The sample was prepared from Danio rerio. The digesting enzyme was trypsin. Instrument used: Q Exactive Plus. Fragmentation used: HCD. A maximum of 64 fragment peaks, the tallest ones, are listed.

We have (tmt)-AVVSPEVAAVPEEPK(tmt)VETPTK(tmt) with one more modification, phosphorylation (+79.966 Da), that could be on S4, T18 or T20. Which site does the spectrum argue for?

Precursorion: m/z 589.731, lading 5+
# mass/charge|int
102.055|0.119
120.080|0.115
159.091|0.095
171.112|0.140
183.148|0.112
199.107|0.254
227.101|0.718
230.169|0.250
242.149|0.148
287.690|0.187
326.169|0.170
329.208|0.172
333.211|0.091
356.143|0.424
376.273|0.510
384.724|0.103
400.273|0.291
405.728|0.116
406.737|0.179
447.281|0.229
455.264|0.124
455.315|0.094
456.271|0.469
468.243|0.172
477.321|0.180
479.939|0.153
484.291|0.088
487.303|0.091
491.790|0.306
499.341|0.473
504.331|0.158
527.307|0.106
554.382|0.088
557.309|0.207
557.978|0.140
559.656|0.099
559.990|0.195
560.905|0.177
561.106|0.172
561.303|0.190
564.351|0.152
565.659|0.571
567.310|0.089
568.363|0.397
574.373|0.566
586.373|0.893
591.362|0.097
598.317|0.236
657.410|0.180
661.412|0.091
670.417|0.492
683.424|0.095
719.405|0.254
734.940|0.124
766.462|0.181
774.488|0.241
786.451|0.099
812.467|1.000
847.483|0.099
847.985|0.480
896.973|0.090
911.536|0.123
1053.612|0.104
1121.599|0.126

With the modification at T18, the peptide reads (tmt)-AVVSPEVAAVPEEPK(tmt)VET(ph)PTK(tmt). y3++ at 287.690, y2 at 477.321 and y3 at 574.373 can be matched with the modification on T18, but not with it on T20. Placement on T18 fits b4 at 586.373, y8++ at 719.405 and b6 at 812.467; placement on S4 does not.

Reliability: 0.99
Fragment ions: 102.06 -> imm(E), 171.11 -> VA internal, 199.11 -> PT internal, 227.10 -> PE internal, 230.17 -> whole tag, 242.15 -> VAA internal, 287.69 -> y3++, 326.17 -> PEV internal, 329.21 -> y4-H3PO4++, 356.14 -> PEE internal, 376.27 -> y1, 400.27 -> b2, 455.32 -> PK(tmt) internal, 468.24 -> PEVAA internal, 477.32 -> y2, 479.94 -> y8+++, 499.34 -> b3, 554.38 -> PK(tmt)V internal, 567.31 -> PEVAAV internal, 568.36 -> b4-H2O, 574.37 -> y3, 586.37 -> b4, 598.32 -> y11+++, 657.41 -> y4-H3PO4, 670.42 -> y8-H3PO4++, 683.42 -> b5, 719.41 -> y8++, 734.94 -> y9-H3PO4++, 786.45 -> y5-H3PO4, 812.47 -> b6, 847.99 -> y11-H3PO4++, 896.97 -> y11++, 911.54 -> b7, 1053.61 -> b9